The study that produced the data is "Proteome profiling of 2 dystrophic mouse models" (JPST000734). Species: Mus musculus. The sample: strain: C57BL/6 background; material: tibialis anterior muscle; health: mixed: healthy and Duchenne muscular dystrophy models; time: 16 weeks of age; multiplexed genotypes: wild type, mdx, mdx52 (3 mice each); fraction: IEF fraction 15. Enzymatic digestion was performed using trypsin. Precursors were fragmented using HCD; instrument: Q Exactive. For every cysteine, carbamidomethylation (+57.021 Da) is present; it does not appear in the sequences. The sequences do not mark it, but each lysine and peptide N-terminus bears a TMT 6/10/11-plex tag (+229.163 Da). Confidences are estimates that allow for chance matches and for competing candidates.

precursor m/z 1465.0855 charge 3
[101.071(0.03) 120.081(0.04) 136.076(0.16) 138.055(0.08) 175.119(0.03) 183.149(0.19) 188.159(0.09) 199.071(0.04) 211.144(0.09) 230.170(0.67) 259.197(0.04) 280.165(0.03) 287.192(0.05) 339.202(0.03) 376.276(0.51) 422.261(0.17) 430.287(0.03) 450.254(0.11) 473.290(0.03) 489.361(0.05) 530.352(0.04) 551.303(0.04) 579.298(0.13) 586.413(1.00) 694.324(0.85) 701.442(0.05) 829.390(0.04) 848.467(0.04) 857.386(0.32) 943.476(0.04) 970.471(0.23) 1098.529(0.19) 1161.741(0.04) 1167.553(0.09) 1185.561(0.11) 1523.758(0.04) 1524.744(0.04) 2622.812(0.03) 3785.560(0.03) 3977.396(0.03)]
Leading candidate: GYEDYLQSPLQPLM(ox)DNLESQTYEVFEKDPIK, probability 90%
Monoisotopic mass: 4392.2332 Da
Precursor error: +0.3 ppm
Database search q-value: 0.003
Protein's organism: Mus musculus
Measured neutral mass: 4392.235 Da
Peak annotations:
y1	376.28
y2	489.36
y3	586.41
y4	701.44
b1	287.19
b2	450.25
b3	579.30
b4	694.32
b5	857.39
b6	970.47
b7	1098.53
b8	1185.56
b11	1523.76
b8-H2O	1167.55
a1	259.20
a2	422.26
a3	551.30
a5	829.39
int(PL-CO)	183.15
int(PL)	211.14
int(PLQ)	339.20
int(KD)	473.29
Q immonium	101.07
F immonium	120.08
Y immonium	136.08
intact tag	230.17